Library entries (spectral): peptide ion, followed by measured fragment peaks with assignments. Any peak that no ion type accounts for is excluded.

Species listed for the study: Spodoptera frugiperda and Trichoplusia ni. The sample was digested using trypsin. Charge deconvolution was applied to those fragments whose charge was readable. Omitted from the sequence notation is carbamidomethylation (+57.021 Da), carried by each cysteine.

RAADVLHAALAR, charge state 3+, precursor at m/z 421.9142
175.119	25	y1
256.167	6	AAL internal
359.239	5	y3
382.214	25	b7++
414.208	60	b4
430.277	38	y4
501.315	100	y5
513.281	68	b5
598.365	30	a6
626.364	76	b6
638.375	53	y6
1263.727	24	p
ID confidence: 0.99

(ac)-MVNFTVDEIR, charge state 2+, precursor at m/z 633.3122
120.081	10	immonium F
146.063	8	a1
174.058	9	b1
175.119	6	y1
186.125	5	VN-CO internal
214.119	29	VN internal
273.126	27	b2
288.203	17	y2
387.174	6	b3
417.247	17	y3
532.273	26	y4
631.338	50	y5
732.388	92	y6
879.459	93	y7
993.501	100	y8
1075.546	7	y9-NH3
1092.569	7	y9
ID confidence: 0.99

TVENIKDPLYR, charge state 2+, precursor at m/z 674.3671
173.129	37	a2
175.120	7	y1
201.123	18	b2
226.083	1	EN-H2O internal
244.093	8	EN internal
330.166	6	b3
396.224	2	y6++
444.209	8	b4
509.789	6	y8++
529.297	2	a5
548.319	100	y4
557.297	2	b5
663.347	18	y5
782.399	1	b7-H2O
791.443	39	y6
800.410	16	b7
904.524	12	y7
1001.544	4	y8-NH3
1018.567	19	y8
1129.600	12	y9-H2O
1147.612	53	y9
ID confidence: 0.99

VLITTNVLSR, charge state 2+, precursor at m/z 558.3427
175.120	5	y1
185.165	42	a2
213.160	47	b2
215.139	5	IT internal
375.235	5	y3
588.353	6	y5
689.396	21	y6
790.444	93	y7
903.529	100	y8
ID confidence: 0.99

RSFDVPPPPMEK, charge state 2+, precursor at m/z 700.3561
120.081	5	immonium F
129.102	5	y1-H2O
130.086	5	y1-NH3
147.113	11	y1
258.146	10	y2-H2O
276.156	7	y2
455.196	5	PPME internal
488.226	5	b4-H2O
489.213	5	b4-NH3
504.250	10	y4
506.236	58	b4
583.295	5	y5-H2O
601.302	36	y5
605.305	100	b5
649.298	3	PPPPME internal
698.352	23	y6
702.357	95	b6
795.409	29	y7
799.412	54	b7
894.474	7	y8
896.466	12	b8
1096.569	15	a10
1124.550	21	b10
1225.607	11	a11
1253.604	10	b11
ID confidence: 0.99